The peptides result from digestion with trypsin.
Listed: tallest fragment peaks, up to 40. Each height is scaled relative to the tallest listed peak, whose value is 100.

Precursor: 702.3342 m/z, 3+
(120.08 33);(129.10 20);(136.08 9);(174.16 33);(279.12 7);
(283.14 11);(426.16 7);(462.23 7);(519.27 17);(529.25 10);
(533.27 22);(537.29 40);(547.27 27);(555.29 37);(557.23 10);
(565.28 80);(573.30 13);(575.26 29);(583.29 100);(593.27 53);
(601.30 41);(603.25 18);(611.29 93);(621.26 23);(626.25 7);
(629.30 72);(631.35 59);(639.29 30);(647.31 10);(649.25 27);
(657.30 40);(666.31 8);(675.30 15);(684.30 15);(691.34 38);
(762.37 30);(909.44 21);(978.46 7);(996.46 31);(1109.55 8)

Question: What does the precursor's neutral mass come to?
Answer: Multiplying (m/z − 1.00728) by 3 gives a neutral mass of 2103.981 Da.

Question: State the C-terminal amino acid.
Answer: R (arginine).

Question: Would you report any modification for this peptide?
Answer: No, none to report.

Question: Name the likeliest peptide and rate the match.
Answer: FYDAELEQLSFASAAEASR
Est. probability: 0.99

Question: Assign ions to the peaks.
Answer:
- 462.23: y4+
- 533.27: y5+
- 691.34: y7+
- 762.37: y8+
- 909.44: y9+
- 996.46: y10+
- 1109.55: y11+
- 555.29: y11++
- 426.16: b3+
- 626.25: b5+
- 978.46: y10-H2O+
- 283.14: a2+
- 120.08: imm F
- 136.08: imm Y

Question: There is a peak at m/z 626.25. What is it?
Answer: The m/z 626.25 peak is b5+, meaning the first 5 residues (FYDAE), charge 1+.

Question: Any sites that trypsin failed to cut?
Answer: No missed sites.